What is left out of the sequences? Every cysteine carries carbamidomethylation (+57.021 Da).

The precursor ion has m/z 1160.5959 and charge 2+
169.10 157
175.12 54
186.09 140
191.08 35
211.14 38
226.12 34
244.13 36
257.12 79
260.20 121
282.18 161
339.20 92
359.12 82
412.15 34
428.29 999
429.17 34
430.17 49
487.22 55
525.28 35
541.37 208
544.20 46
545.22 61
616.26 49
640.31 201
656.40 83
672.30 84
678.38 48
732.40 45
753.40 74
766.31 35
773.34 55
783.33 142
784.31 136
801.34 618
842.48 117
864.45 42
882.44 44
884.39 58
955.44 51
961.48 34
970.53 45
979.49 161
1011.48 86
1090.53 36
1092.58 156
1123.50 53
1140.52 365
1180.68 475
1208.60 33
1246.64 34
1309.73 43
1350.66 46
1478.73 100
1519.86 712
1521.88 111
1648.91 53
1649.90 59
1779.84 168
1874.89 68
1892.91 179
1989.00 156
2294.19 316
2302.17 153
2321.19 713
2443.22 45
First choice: NAAGDDKEPLEPLQWDIPAIK
Est. probability: 0.99
PTMs: none
Monoisotopic mass: 2319.1747 Da
Explained intensity: 70%
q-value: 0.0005
Protein match: Thermophilic serine proteinase (SRIMR7_31970, A0ABY3Z8Z8)
Position in protein: 148-168
Peak annotations: y2 = 260.20; y4 = 428.29; y5 = 541.37; y6 = 656.40; y7 = 842.48; y8 = 970.53; y10 = 1180.68; y11 = 1309.73; y13 = 1519.86; y14 = 1648.91; b2 = 186.09; b3 = 257.12; b5 = 429.17; b6 = 544.20; b7 = 672.30; b8 = 801.34; b10 = 1011.48; b11 = 1140.52; b13 = 1350.66; b14 = 1478.73; b16 = 1779.84; b17 = 1892.91; b5-NH3 = 412.15; b8-H2O = 783.33; b8-NH3 = 784.31; b11-NH3 = 1123.50; b17-H2O = 1874.89; PA internal = 169.10; PL internal = 211.14; DK internal = 244.13; IPA internal = 282.18; PLQ internal = 339.20; AGDD internal = 359.12; QWD internal = 430.17; PLQW internal = 525.28; PLQWD internal = 640.31; PLEPLQ internal = 678.38; PLQWDI internal = 753.40

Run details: Source species: Streptomyces rimosus subsp. rimosus. The sample: material: cells. Digestion protease: trypsin. Acquisition was done on Q Exactive HF. These are deconvoluted peaks, so an ion of higher charge, the precursor included, can appear at its 1+ m/z.